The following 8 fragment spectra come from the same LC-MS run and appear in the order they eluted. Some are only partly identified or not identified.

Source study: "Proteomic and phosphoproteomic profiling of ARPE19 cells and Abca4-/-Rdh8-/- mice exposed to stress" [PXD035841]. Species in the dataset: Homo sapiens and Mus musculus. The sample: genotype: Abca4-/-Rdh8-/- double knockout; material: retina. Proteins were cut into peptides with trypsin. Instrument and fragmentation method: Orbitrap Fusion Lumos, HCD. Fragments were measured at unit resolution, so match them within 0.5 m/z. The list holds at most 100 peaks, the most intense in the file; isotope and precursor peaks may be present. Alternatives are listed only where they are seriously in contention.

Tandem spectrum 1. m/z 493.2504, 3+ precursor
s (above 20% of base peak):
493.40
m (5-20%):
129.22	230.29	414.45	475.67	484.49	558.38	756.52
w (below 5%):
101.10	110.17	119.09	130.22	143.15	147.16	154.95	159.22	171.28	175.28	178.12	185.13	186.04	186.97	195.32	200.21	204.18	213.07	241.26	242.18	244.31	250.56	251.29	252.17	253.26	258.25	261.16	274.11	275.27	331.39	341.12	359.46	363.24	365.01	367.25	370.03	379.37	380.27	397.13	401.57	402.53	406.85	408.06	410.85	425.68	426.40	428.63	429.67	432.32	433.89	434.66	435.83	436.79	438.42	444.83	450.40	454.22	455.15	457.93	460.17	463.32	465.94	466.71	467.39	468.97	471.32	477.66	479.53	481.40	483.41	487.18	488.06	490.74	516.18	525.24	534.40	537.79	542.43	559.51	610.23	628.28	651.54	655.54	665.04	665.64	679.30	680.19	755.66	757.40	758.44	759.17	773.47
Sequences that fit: {"IHNAENIQPGEQK": "very low", "EQLGSDQTNLFPK isolated at M+1": "very low"}
The evidence is split between these peptides.
Peak identities (best match): 110.17 is imm(H), 129.22 is y1-H2O or y2-H2O(2+), 147.16 is y1, 275.27 is y2, 537.79 is b10(2+), 558.38 is y5, 559.51 is y5 M+1, 679.30 is b6, 680.19 is b6 M+1

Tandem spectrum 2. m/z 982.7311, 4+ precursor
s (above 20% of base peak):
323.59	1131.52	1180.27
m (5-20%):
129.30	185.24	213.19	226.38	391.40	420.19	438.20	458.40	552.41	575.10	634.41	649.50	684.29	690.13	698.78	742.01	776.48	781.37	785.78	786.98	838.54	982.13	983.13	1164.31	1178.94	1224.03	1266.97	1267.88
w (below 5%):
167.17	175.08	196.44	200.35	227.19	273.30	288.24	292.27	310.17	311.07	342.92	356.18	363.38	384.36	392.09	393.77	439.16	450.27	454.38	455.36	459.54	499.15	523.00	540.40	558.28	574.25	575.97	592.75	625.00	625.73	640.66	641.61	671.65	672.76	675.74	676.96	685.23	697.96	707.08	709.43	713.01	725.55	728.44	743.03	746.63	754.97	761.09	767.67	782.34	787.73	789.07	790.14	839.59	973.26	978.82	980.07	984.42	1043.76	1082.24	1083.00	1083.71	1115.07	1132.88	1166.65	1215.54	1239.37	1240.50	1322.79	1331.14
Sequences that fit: {"DPPKPPGPPEPSAQSSPPPASAKPEESTGEAAGPPEPSVR isolated at M+1": "very low", "DPPKPPGPPEPSAQ[Deamidated]SSPPPASAKPEESTGEAAGPPEPSVR": "very low"}
A deamidated peptide is hard to tell from a heavier isotope of the unmodified one.
Peak identities (best match): 175.08 is y1, 185.24 is a2, 213.19 is b2, 310.17 is b3, 391.40 is y7(2+), 420.19 is b4-H2O or y8(2+), 438.20 is b4, 458.40 is y4, 459.54 is y4 M+1, 684.29 is y6, 685.23 is y6 M+1, 698.78 is b14(2+), 781.37 is y7, 782.34 is y7 M+1, 785.78 is b16(2+), 786.98 is y24(3+), 838.54 is y8, 839.59 is y8 M+1, 1164.31 is y36(3+), 1166.65 is y12, 1266.97 is y26(2+)

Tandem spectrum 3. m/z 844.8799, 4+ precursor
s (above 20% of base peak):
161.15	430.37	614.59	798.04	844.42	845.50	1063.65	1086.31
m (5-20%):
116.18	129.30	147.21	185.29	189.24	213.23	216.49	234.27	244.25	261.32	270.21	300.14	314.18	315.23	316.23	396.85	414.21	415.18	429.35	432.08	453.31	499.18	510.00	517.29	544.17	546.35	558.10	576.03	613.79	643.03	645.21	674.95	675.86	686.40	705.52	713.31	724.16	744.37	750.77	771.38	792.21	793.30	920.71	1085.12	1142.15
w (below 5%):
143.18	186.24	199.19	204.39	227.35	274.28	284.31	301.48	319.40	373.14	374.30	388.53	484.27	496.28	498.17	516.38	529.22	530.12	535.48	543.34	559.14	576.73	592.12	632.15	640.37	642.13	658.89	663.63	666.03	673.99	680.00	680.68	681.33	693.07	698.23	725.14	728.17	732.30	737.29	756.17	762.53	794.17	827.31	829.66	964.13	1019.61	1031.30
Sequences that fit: {"TSPDTDSEM[Oxidation]LIDQSPSDDKGHTEENLSPVSK isolated at M+1": "medium", "TSPDTDSEM[Oxidation]LIDQ[Deamidated]SPSDDKGHTEENLSPVSK": "very low"}
A deamidated peptide is hard to tell from a heavier isotope of the unmodified one.
Peak identities (best match): 147.21 is y1, 161.15 is a2, 189.24 is b2, 234.27 is y2, 315.23 is y3-H2O, 430.37 is y4, 484.27 is b5-H2O, 517.29 is y5, 686.40 is b7-H2O, 744.37 is y7, 792.21 is b22(3+), 964.13 is y18(2+), 1142.15 is y21(2+)

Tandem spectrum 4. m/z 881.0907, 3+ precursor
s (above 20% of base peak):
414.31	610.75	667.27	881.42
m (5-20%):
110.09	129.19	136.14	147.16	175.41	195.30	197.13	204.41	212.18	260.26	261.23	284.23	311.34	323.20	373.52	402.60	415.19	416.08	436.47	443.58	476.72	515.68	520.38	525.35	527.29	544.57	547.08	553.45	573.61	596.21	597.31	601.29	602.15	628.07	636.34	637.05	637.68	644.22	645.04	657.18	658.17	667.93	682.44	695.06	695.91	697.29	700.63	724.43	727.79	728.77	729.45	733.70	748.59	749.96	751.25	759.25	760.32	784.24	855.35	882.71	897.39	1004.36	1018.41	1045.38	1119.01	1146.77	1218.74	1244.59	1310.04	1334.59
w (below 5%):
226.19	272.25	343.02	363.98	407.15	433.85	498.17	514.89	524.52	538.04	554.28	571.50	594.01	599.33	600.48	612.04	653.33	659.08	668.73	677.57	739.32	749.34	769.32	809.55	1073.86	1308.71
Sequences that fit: {"IRGPEESQPPQLYAAEDDETPAAR isolated at M+1": "medium", "IRGPEESQPPQ[Deamidated]LYAAEDDETPAAR": "very low"}
Peak identities (best match): 136.14 is imm(Y), 407.15 is b4-NH3, 414.31 is y4, 610.75 is b11(2+), 644.22 is y6, 645.04 is y6 M+1, 667.27 is b12(2+), 682.44 is b6, 748.59 is b13(2+), 751.25 is b7-H2O, 759.25 is y7, 760.32 is y7 M+1, 769.32 is b7, 784.24 is b14(2+), 897.39 is b8

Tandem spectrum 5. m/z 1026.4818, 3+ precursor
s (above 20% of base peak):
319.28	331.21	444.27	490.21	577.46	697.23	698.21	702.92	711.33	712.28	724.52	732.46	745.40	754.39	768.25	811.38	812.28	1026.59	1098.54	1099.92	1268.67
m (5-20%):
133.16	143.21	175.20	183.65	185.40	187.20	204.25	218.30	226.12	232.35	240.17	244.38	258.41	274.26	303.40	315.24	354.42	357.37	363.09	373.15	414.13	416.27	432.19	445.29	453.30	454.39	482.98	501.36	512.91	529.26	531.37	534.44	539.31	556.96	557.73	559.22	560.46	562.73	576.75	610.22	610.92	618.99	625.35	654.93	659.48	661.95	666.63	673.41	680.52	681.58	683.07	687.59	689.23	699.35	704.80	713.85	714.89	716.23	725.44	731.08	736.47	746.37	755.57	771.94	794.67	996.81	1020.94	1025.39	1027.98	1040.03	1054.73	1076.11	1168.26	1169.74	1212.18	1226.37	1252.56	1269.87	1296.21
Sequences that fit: {"ADQELIC[Carbamidomethyl]FSHESIIC[Carbamidomethyl]GITSVAFS[Phospho]LSGR": "medium"}
Peak identities: 175.20 is y1, 187.20 is b2, 315.24 is b3, 319.28 is y3, 432.19 is y4, 444.27 is b4, 445.29 is b4 M+1, 501.36 is y5-H3PO4, 539.31 is b5-H2O, 1268.67 is y23-H3PO4(2+)

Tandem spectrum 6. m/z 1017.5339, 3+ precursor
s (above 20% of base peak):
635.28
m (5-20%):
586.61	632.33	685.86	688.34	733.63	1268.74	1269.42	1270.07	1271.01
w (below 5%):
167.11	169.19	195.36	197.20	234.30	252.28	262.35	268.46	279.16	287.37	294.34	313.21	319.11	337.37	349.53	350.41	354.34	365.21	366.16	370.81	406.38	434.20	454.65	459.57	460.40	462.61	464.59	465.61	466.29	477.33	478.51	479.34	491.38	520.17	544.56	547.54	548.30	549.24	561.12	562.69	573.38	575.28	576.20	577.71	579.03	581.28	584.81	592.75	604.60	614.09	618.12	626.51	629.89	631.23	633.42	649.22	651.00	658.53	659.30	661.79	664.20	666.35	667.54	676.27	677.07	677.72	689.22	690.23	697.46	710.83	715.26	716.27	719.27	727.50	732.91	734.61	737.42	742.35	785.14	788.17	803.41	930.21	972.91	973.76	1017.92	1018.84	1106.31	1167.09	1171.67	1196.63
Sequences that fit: {"NFSGAASTSLLGPPPGLLTPPVATDLSQNAR isolated at M+1": "very low", "N[Deamidated]FSGAASTSLLGPPPGLLTPPVATDLSQNAR": "very low"}
Peak identities (best match): 234.30 is a2, 406.38 is b4, 548.30 is b6, 575.28 is y5, 576.20 is y5 M+1, 635.28 is b7, 688.34 is y6, 689.22 is y6 M+1, 1268.74 is y12

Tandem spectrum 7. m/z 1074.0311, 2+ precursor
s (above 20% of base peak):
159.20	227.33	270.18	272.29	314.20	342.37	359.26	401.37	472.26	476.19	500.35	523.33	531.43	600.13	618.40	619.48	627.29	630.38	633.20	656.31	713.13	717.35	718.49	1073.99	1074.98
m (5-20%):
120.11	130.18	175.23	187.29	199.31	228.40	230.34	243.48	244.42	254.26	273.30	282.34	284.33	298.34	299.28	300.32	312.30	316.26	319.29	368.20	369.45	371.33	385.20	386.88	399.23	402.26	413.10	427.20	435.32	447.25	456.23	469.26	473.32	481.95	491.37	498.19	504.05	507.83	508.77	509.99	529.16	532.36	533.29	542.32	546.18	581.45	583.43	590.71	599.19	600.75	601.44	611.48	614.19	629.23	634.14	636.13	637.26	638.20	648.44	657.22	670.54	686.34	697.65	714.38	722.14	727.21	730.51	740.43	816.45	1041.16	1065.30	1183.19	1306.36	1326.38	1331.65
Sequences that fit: {"ALWEETSFQLDLLQ[Deamidated]AEPR": "very low", "ALWEETSFQ[Deamidated]LDLLQAEPR": "very low"}
Localization is not certain.
Peak identities (best match): 120.11 is imm(F), 159.20 is imm(W), 175.23 is y1, 254.26 is y2-H2O, 272.29 is y2, 371.33 is b3, 401.37 is y3, 472.26 is y4, 473.32 is y4 M+1, 500.35 is b4, 601.44 is y5, 611.48 is b5-H2O, 629.23 is b5, 730.51 is b6, 1065.30 is p-H2O(2+)

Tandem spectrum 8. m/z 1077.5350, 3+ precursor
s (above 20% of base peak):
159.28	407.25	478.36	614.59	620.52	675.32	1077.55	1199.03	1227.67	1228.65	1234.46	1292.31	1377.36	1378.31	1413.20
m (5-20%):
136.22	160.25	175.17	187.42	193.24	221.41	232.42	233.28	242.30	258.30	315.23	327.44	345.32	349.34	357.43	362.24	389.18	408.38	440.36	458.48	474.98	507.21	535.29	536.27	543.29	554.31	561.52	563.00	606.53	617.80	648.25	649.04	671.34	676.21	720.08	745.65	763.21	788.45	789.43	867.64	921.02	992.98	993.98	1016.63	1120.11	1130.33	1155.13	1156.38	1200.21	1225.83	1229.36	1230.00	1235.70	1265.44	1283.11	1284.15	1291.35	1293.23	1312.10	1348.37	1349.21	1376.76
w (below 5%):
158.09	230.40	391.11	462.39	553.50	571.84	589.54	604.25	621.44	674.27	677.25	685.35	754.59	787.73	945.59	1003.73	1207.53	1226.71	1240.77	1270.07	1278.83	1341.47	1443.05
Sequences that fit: {"GYWAGLDASAQTTSHELTIPN[Deamidated]DLIGC[Carbamidomethyl]IIGR": "low", "GYWAGLDASAQ[Deamidated]TTSHELTIPNDLIGC[Carbamidomethyl]IIGR": "very low", "GYWAGLDASAQTTSHELTIPNDLIGC[Carbamidomethyl]IIGR isolated at M+1": "very low"}
Peak identities (best match): 136.22 is imm(Y), 159.28 is imm(W), 175.17 is y1, 193.24 is a2, 232.42 is y2, 345.32 is y3, 389.18 is b3-H2O, 407.25 is b3, 408.38 is b3 M+1, 440.36 is y4-H2O, 458.48 is y4, 478.36 is b4, 507.21 is a5, 535.29 is b5, 536.27 is b5 M+1, 648.25 is b6, 675.32 is y6, 676.21 is y6 M+1, 763.21 is b7, 788.45 is y7, 945.59 is b18(2+), 1016.63 is y9, 1120.11 is y20(2+), 1199.03 is y22(2+), 1234.46 is y23(2+), 1278.83 is b24(2+), 1292.31 is y24(2+), 1377.36 is y26(2+), 1413.20 is y27(2+)